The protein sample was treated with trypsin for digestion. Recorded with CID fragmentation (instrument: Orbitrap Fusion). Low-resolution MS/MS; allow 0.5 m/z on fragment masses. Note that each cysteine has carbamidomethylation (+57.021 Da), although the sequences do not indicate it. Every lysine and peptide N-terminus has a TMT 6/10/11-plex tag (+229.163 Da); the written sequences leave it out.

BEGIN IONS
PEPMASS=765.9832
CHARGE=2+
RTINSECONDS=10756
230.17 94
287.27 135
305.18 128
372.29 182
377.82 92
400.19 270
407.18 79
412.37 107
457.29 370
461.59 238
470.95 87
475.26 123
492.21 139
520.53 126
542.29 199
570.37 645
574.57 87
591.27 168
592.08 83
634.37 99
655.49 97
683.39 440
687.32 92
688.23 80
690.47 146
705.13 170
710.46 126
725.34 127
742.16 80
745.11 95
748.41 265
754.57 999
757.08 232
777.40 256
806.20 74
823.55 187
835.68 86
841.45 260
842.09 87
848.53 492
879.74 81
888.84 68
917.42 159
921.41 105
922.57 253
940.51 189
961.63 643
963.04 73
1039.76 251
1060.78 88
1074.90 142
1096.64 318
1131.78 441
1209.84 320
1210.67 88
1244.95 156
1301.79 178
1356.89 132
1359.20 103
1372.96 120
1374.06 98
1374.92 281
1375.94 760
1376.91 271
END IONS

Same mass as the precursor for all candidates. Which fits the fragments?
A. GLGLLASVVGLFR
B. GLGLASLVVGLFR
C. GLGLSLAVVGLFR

Answer: A
Matched b and y ions per candidate: 21 for A, 17 for B and 17 for C.

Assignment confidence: 0.99
Explained peaks: b1 = 287.27, y2-NH3 = 305.18, a2 = 372.29, b2 = 400.19, b3 = 457.29, y4-NH3 = 475.26, y4 = 492.21, a4 = 542.29, b4 = 570.37, y5 = 591.27, y5 isotope = 592.08, a5 = 655.49, b5 = 683.39, y6 = 690.47, b6 = 754.57, precursor-H2O++ = 757.08, y7 = 777.40, b7-H2O = 823.55, b7 = 841.45, y8 = 848.53, b8-H2O = 922.57, b8 = 940.51, y9 = 961.63, b9 = 1039.76, y10 = 1074.90, b10 = 1096.64, y11 = 1131.78, b11 = 1209.84, b11 isotope = 1210.67, y12 = 1244.95, b12 = 1356.89